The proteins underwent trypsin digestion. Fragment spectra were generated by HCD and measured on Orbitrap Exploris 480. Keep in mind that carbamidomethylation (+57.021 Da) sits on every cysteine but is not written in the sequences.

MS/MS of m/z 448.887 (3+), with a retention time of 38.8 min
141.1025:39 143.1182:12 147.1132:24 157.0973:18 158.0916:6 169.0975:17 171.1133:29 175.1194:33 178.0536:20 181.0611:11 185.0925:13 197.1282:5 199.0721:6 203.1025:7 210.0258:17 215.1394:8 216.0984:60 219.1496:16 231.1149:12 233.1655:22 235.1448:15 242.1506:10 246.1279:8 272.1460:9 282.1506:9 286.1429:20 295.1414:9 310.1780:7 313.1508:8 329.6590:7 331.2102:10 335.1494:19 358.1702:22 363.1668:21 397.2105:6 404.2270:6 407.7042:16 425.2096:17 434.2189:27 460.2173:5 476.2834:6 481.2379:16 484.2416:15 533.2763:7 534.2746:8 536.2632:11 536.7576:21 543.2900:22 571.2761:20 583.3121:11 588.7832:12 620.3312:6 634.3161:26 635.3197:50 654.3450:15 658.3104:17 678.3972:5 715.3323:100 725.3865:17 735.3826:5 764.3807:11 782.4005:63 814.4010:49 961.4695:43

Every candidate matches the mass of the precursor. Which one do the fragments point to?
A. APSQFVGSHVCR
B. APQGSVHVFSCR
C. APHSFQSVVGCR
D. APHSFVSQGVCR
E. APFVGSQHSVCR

A: APSQFVGSHVCR. How many b and y ions does each candidate match? 15 for A, 4 for B, 5 for C, 6 for D and 7 for E.

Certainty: 99%
Peak identities: y6 at 715.33 | internal-SQ at 216.10 | y7 at 814.40 | y8 at 961.47 | a2 at 141.10 | y1 at 175.12 | y3 at 434.22 | y6^2 at 358.17 | internal-SQF at 363.17 | y9-NH3^2 at 536.76 | y4 at 571.28 | y4^2 at 286.14 | y2 at 335.15 | internal-VG at 157.10 | y11^3 at 425.21 | y5 at 658.31 | b2 at 169.10 | y7^2 at 407.70 | y8^2 at 481.24 | internal-PS at 185.09 | y10^2 at 588.78 | y9-H2O^2 at 536.26 | internal-PSQ-H2O at 295.14 | internal-PSQ at 313.15 | y5^2 at 329.66 | y1-NH3 at 158.09 | internal-PSQF at 460.22